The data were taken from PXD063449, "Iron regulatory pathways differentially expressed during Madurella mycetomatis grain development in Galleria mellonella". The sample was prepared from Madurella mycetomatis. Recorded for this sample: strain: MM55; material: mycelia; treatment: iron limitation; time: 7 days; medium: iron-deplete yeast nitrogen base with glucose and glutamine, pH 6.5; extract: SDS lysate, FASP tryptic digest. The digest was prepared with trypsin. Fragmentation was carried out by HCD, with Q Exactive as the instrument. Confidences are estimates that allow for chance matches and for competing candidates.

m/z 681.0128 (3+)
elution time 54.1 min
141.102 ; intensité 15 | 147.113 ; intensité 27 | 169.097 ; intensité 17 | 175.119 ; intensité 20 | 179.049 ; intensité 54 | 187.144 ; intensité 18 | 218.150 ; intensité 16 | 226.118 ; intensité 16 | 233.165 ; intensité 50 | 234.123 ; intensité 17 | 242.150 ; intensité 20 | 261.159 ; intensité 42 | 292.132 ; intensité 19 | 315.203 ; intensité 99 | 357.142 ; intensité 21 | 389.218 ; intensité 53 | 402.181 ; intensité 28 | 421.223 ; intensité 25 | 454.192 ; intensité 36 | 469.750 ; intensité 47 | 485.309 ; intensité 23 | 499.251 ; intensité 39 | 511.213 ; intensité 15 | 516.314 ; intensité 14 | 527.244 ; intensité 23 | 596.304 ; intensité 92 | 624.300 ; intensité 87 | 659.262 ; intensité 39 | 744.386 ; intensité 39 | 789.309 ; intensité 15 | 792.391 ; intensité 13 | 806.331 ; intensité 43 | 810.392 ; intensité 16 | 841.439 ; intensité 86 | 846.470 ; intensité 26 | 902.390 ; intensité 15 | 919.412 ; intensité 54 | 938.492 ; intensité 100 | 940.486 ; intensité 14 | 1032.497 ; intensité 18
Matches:
  DKDGNEFLLAPPSGDGLPAK | 0.99
PTMs: none
Calculated mass: 2040.0164 Da
Share of listed intensity explained: 62%
Bond coverage: 11 of 19
Species: Madurella mycetomatis
Observed mass: 2040.017 Da
Fragment annotation: 938.492 -> y10, 315.203 -> y3, 841.439 -> y9, 919.412 -> b8, 233.165 -> internal FL-CO, 469.750 -> y10(2+), 806.331 -> b7, 261.159 -> internal FL, 659.262 -> b6, 744.386 -> y8, 454.192 -> internal PPSGD, 147.113 -> y1, 421.223 -> y9(2+), 527.244 -> internal PSGDGL, 485.309 -> y5, 357.142 -> internal PSGD, 1032.497 -> b9, 169.097 -> internal AP, 218.150 -> y2, 226.118 -> b2-H2O, 789.309 -> b7-NH3, 141.102 -> internal AP-CO, 511.213 -> internal PPSGDG, 902.390 -> b8-NH3